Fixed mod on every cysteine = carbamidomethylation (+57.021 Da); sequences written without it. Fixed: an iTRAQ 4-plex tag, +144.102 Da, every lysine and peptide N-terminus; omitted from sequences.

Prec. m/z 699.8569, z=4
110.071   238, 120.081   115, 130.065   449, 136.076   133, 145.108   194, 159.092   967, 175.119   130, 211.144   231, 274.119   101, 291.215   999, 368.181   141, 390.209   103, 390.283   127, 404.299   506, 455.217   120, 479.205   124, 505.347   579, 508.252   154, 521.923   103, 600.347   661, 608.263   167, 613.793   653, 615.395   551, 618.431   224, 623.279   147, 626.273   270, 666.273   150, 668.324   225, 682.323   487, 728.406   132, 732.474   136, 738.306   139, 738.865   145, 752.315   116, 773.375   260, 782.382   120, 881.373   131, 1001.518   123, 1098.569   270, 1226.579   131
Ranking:
- FTDDDKTDHLSWEWNLTIK: 99%
Calculated mass: 2795.4132 Da | Error: -5.2 ppm | Cleavages seen: 12 of 18 | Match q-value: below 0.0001 | Source protein: Rho GDP-dissociation inhibitor 1 (Arhgdia, Q99PT1) | Protein positions: 181-199 | Taxon: Mus musculus | Residues whose order the peaks leave open: F1-D3, K6-D8, W12-W14
Peak annotations:
imm. H	110.071
imm. F	120.081
whole tag	145.108
imm. W	159.092
internal SW	274.119
y1	291.215
y2	404.299
b9+++	455.217
y3	505.347
b3	508.252
b11+++	521.923
b8++	613.793
y4	618.431
b4	623.279
b9++	682.323
y5	732.474
b5	738.306
b10++	738.865
b11-H2O++	773.375
b11++	782.382
b8	1226.579

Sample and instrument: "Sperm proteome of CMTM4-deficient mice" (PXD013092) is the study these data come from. The sample was sourced from Mus musculus. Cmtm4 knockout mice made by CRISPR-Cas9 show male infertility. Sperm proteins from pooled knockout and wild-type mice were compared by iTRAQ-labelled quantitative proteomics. Conditions of this sample: material: sperm; itraq mix: Cmtm4 knockout and wild type. The proteins had been digested by trypsin. The experiment used Q Exactive as its mass spectrometer.